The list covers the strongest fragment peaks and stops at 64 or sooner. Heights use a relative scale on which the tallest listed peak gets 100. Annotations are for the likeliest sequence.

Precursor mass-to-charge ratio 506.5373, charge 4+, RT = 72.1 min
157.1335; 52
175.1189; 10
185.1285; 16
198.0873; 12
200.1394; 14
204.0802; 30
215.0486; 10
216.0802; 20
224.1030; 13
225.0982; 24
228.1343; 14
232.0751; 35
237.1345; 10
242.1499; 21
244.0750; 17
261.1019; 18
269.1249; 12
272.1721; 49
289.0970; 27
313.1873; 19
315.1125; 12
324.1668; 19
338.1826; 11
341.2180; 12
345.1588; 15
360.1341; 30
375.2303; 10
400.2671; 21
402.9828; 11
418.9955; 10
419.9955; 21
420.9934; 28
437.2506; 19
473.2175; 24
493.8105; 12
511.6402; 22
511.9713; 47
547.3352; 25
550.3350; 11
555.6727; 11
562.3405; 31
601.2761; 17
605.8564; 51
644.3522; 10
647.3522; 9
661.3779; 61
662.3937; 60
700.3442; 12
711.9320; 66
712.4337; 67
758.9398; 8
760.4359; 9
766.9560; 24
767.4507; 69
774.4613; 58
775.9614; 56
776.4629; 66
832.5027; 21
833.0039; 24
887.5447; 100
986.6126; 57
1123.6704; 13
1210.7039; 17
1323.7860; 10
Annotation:
internal-AI-CO	157.1335
y(1)	175.1189
internal-AI	185.1285
internal-QV-CO	200.1394
internal-C(+57.02)A-CO	204.0802
internal-SH	225.0982
internal-QV	228.1343
internal-C(+57.02)A	232.0751
internal-HV	237.1345
internal-IQ	242.1499
a(2)	261.1019
y(2)	272.1721
b(2)	289.0970
internal-AIQ	313.1873
internal-SHV	324.1668
internal-LSH	338.1826
internal-IQV	341.2180
internal-C(+57.02)AI	345.1588
b(3)	360.1341
y(9)^3	375.2303
y(3)	400.2671
internal-VLSH	437.2506
b(4)	473.2175
y(8)^2	493.8105
y(4)	547.3352
y(9)^2	562.3405
b(5)	601.2761
y(10)^2	605.8564
y(5)-NH3	644.3522
y(5)	661.3779
y(11)^2	662.3937
b(6)	700.3442
y(12)^2	711.9320
y(12)^2 iso1	712.4337
y(13)-H2O^2	766.9560
y(13)-NH3^2	767.4507
y(6)	774.4613
y(13)^2	775.9614
y(13)^2 iso1	776.4629
y(14)^2	832.5027
y(14)^2 iso1	833.0039
y(7)	887.5447
y(8)	986.6126
y(9)	1123.6704
y(10)	1210.7039
y(11)	1323.7860
What it could be:
1) (+57.02)-AC(+57.02)AIQVLSHVLLNFKPR (confidence 25%)
Neutral mass: 2022.120 Da

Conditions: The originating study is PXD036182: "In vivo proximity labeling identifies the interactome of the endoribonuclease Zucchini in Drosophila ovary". The sample was prepared from Drosophila melanogaster. Proteolysis was carried out with trypsin. Instrument: Orbitrap Eclipse; fragmentation: HCD.